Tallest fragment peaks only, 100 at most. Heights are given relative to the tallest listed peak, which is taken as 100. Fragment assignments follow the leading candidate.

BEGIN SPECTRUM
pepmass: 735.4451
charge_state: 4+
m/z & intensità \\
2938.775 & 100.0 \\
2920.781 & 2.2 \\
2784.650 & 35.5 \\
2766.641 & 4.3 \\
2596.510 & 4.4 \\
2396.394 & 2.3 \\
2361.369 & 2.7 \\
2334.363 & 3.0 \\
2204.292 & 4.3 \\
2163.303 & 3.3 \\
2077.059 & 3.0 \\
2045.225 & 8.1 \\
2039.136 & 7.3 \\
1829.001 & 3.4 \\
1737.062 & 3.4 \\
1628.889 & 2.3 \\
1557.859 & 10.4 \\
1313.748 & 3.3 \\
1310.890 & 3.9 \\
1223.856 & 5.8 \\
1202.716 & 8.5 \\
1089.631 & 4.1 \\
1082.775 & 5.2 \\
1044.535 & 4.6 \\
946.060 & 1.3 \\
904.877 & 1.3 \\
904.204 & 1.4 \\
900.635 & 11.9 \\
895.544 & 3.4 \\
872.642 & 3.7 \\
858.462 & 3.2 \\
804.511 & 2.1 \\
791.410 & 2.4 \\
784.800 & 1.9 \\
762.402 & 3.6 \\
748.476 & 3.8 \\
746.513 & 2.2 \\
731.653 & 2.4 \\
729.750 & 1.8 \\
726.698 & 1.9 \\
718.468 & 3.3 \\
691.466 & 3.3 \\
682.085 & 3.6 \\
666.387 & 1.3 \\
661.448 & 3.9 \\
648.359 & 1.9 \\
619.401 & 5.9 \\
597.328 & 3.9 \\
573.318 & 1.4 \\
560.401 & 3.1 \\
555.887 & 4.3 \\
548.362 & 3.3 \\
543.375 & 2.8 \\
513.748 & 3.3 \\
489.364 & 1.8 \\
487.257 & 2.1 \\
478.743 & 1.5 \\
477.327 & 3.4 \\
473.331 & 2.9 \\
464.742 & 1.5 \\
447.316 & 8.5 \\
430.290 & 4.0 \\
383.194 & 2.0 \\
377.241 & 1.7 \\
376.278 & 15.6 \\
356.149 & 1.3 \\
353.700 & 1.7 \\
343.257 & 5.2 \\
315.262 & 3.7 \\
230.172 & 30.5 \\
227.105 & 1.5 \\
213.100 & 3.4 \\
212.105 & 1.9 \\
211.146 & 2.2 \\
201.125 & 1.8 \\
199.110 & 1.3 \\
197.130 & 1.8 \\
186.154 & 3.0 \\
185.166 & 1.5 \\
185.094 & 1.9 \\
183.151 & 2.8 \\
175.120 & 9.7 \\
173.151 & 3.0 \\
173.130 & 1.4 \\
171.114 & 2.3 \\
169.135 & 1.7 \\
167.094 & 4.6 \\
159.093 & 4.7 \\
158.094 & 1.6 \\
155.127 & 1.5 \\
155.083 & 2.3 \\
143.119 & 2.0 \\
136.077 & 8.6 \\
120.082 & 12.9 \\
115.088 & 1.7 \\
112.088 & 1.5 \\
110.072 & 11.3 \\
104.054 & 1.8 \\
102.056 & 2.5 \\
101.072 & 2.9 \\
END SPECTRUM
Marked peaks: 376.278 -> y1 +K[+229.1629], 447.316 -> y2 +A, 560.401 -> y3 +L, 661.448 -> y4 +T, 748.476 -> y5 +S, 895.544 -> y6 +F, 1089.631 -> y7 +H[+57.0215], 1202.716 -> y8 +L, 666.387 -> y9++ +E, 1557.859 -> y11 +PE, 1628.889 -> y12 +A, 858.462 -> y13++ +S, 1829.001 -> y14 +L, 2039.136 -> y16 +PL, 2396.394 -> y17 +K[+229.1629], 2596.510 -> y19 +SI, 343.257 -> b1 +[+229.1629]-I, 430.290 -> b2 +S, 543.375 -> b3 +I, 900.635 -> b4 +K[+229.1629], 555.887 -> b6++ +PL, 1223.856 -> b7 +L, 1310.890 -> b8 +S, 691.466 -> b9++ +A, 804.511 -> b11++ +PE, 1737.062 -> b12 +E, 682.085 -> b14+++ +LH[+57.0215], 1313.748 -> y9-H2O, 2361.369 -> b17-H2O, 315.262 -> a1, 872.642 -> a4, 2938.775 -> parent, 356.149 -> int. PEE, 102.056 -> immonium E, 110.072 -> immonium H, 120.082 -> immonium F, 230.172 -> cleaved tag
ID: [+229.1629]-ISIK[+229.1629]PLLSAPEELH[+57.0215]FSTLAK[+229.1629]
Confidence in the match: 0.90
Modifications: a TMT 6/10/11-plex tag on the N-terminus, a TMT 6/10/11-plex tag on K4, carbamidomethylation on H14 and a TMT 6/10/11-plex tag on K20
Chemical formula: C128[13C]12H231N28[15N]3O36
Error: +0.0 ppm
Bonds covered: 17 of 19
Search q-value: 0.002
From protein: RNA polymerase sigma factor RpoS (rpoS, Q0K953)
Residues: 127-146

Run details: The biological source of the sample is Cupriavidus necator H16. Sample conditions: strain: H16; material: cells. Proteins were digested with trypsin. Measurements were performed with Q Exactive as the instrument. Processing: isotope clusters collapsed and converted to charge 1; other peaks left as measured.